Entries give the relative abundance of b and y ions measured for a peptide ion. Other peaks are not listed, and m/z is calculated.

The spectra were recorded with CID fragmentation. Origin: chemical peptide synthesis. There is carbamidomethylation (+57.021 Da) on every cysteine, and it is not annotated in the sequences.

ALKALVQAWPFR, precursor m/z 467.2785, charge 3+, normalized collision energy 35
157.115 32 b_3 2+
161.597 1 y_2 2+
175.119 6 y_1
185.128 48 b_2
210.124 67 y_3 2+
249.176 31 b_5 2+
298.710 41 b_6 2+
303.163 116 y_4 2+
313.223 72 b_3
322.187 31 y_2
338.682 79 y_5 2+
362.739 351 b_7 2+
384.261 85 b_4
398.258 251 b_8 2+
402.711 156 y_6 2+
419.240 999 y_3
452.245 96 y_7 2+
491.298 312 b_9 2+
497.345 95 b_5
508.787 8 y_8 2+
539.824 9 b_10 2+
544.306 8 y_9 2+
596.413 183 b_6
605.319 348 y_4
608.353 227 y_10 2+
613.358 10 b_11 2+
676.357 344 y_5
724.472 94 b_7
795.509 215 b_8
804.415 14 y_6
981.588 22 b_9

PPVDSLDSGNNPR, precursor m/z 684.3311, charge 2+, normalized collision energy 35
195.113 4 b_2
272.172 85 y_2
294.181 66 b_3
386.215 38 y_3
409.208 431 b_4
480.231 5 y_9 2+
496.240 57 b_5
500.258 15 y_4
537.744 6 y_10 2+
557.279 121 y_5
587.278 4 y_11 2+
609.324 63 b_6
635.805 559 y_12 2+
644.311 999 y_6
724.351 621 b_7
759.338 422 y_7
811.383 13 b_8
868.405 7 b_9
872.422 177 y_8
959.454 667 y_9
982.448 32 b_10
1074.481 454 y_10
1096.491 67 b_11
1173.549 175 y_11
1193.543 6 b_12
1270.602 176 y_12

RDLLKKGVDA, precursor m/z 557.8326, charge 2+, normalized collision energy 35
205.082 38 y_2
245.137 2 y_5 2+
272.135 65 b_2
304.150 1 y_3
361.172 15 y_4
377.750 63 b_6 2+
385.219 31 b_3
406.261 39 b_7 2+
455.795 368 b_8 2+
479.782 44 y_9 2+
489.267 125 y_5
498.303 112 b_4
513.309 999 b_9 2+
617.362 51 y_6
626.398 149 b_5
730.446 12 y_7
754.493 161 b_6
811.515 11 b_7
843.530 34 y_8
910.583 6 b_8

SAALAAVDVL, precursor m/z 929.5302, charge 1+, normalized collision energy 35
343.198 4 b_4
414.235 13 b_5
445.266 2 y_4
485.272 54 b_6
516.303 10 y_5
584.340 145 b_7
587.340 18 y_6
699.367 325 b_8
700.424 28 y_7
771.461 10 y_8
798.436 999 b_9
842.498 1 y_9

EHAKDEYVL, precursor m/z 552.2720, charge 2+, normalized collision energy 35
231.170 65 y_2
233.624 1 b_4 2+
267.109 63 b_2
291.138 3 b_5 2+
338.146 31 b_3
355.659 3 b_6 2+
383.703 1 y_6 2+
394.234 16 y_3
419.221 17 y_7 2+
437.190 62 b_7 2+
466.241 9 b_4
486.725 999 b_8 2+
487.751 52 y_8 2+
523.276 12 y_4
581.268 25 b_5
638.303 2 y_5
710.310 37 b_6
766.398 45 y_6
837.435 156 y_7
873.374 95 b_7
972.442 64 b_8
974.494 1 y_8

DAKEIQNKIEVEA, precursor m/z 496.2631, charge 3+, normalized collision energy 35
158.087 1 b_3 2+
187.071 10 b_2
219.098 15 y_2
279.150 1 b_5 2+
315.166 2 b_3
318.166 16 y_3
343.179 30 b_6 2+
400.201 8 b_7 2+
401.719 4 y_7 2+
444.209 7 b_4
447.209 7 y_4
464.248 46 b_8 2+
465.748 11 y_8 2+
520.790 15 b_9 2+
522.290 2 y_9 2+
557.293 19 b_5
560.293 15 y_5
585.312 53 b_10 2+
634.846 147 b_11 2+
650.859 15 y_11 2+
685.352 16 b_6
686.378 6 y_12 2+
688.388 5 y_6
699.367 999 b_12 2+
799.394 7 b_7
802.430 11 y_7
927.489 1 b_8
930.489 1 y_8
1040.573 1 b_9
1169.616 1 b_10

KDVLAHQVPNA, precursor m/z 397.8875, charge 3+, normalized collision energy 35
172.102 1 b_3 2+
204.098 20 y_2
228.644 5 b_4 2+
244.129 6 b_2
264.163 2 b_5 2+
301.151 75 y_3
332.692 12 b_6 2+
333.172 8 y_6 2+
343.198 8 b_3
368.690 416 y_7 2+
446.256 999 b_8 2+
456.282 9 b_4
494.782 210 b_9 2+
527.319 10 b_5
528.278 6 y_5
551.804 465 b_10 2+
664.378 7 b_6
665.337 7 y_6
736.374 1 y_7
792.436 2 b_7
891.505 7 b_8

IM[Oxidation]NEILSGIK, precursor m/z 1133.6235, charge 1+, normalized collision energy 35
317.218 7 y_3
375.170 20 b_3
404.250 494 y_4
504.212 290 b_4
517.334 906 y_5
617.296 341 b_5
630.419 968 y_6
730.380 238 b_6
759.461 194 y_7
817.412 152 b_7
873.504 713 y_8
874.434 868 b_8
987.518 999 b_9
1020.539 75 y_9

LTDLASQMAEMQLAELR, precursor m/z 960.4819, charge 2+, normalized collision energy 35
288.203 138 y_2
330.166 10 b_3
417.246 405 y_3
443.250 36 b_4
488.283 537 y_4
514.287 111 b_5
601.319 443 b_6
601.367 443 y_5
660.326 12 y_11 2+
703.842 7 y_12 2+
729.378 703 b_7
729.425 703 y_6
739.361 26 y_13 2+
795.903 36 y_14 2+
853.416 643 y_15 2+
860.418 981 b_8
860.466 981 y_7
931.455 296 b_9
989.508 487 y_8
1060.498 999 b_10
1060.546 999 y_9
1191.538 939 b_11
1191.586 939 y_10
1319.597 443 b_12
1319.645 443 y_11
1406.677 516 y_12
1432.681 447 b_13
1477.714 143 y_13
1503.718 326 b_14
1590.798 43 y_14
1632.761 179 b_15
1705.825 9 y_15
1745.845 178 b_16

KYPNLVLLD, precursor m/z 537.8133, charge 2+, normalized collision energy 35
247.129 154 y_2
292.166 47 b_2
358.211 14 b_6 2+
360.213 129 y_3
389.218 6 b_3
414.753 258 b_7 2+
459.281 78 y_4
471.295 999 b_8 2+
503.261 10 b_4
572.365 10 y_5
616.345 93 b_5
686.408 7 y_6
715.414 294 b_6
783.461 93 y_7
828.498 471 b_7
941.582 98 b_8
946.524 1 y_8

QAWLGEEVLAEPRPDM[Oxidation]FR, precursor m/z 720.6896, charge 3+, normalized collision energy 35
200.103 1 b_2
235.115 3 y_3 2+
322.187 2 y_2
341.155 15 y_5 2+
386.182 41 b_3
419.205 2 y_6 2+
467.732 200 y_7 2+
469.223 53 y_3
499.266 32 b_4
532.253 141 y_8 2+
556.288 11 b_5
567.772 58 y_9 2+
584.250 7 y_4
624.314 102 y_10 2+
673.848 96 y_11 2+
681.302 18 y_5
685.330 27 b_6
738.369 167 y_12 2+
740.383 8 b_13 2+
788.910 5 b_14 2+
802.891 55 y_13 2+
814.373 4 b_7
831.401 999 y_14 2+
837.404 43 y_6
846.423 4 b_15 2+
887.943 291 y_15 2+
913.441 4 b_8
919.941 7 b_16 2+
934.456 5 y_7
980.983 471 y_16 2+
993.475 9 b_17 2+
1016.501 31 y_17 2+
1026.526 4 b_9
1063.499 2 y_8
1097.563 12 b_10
1134.536 1 y_9
1226.605 8 b_11
1247.620 1 y_10

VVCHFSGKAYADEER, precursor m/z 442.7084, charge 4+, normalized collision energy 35
175.119 4 y_1
199.144 35 b_2
217.106 1 y_3 2+
248.620 2 b_4 2+
274.619 2 y_4 2+
304.162 22 y_2
310.138 1 y_5 2+
322.155 2 b_5 2+
329.501 1 b_9 3+
346.833 1 y_9 3+
359.175 4 b_3
365.671 1 b_6 2+
383.855 4 b_10 3+
391.669 3 y_6 2+
407.534 11 b_11 3+
424.867 22 y_11 3+
427.188 9 y_7 2+
433.204 24 y_3
458.229 1 b_8 2+
470.553 21 y_12 3+
488.891 11 b_13 3+
491.235 2 y_8 2+
493.747 2 b_9 2+
496.234 7 b_4
519.746 13 y_9 2+
523.897 999 y_13 3+
548.231 13 y_4
556.919 399 y_14 3+
563.262 34 y_10 2+
610.798 3 b_11 2+
619.268 15 y_5
636.796 28 y_11 2+
643.302 1 b_5
668.311 6 b_12 2+
705.326 11 y_12 2+
730.334 1 b_6
732.832 2 b_13 2+
782.332 6 y_6
785.341 1 y_13 2+
787.356 1 b_7
853.369 3 y_7
915.451 1 b_8
986.488 1 b_9
1125.517 1 y_10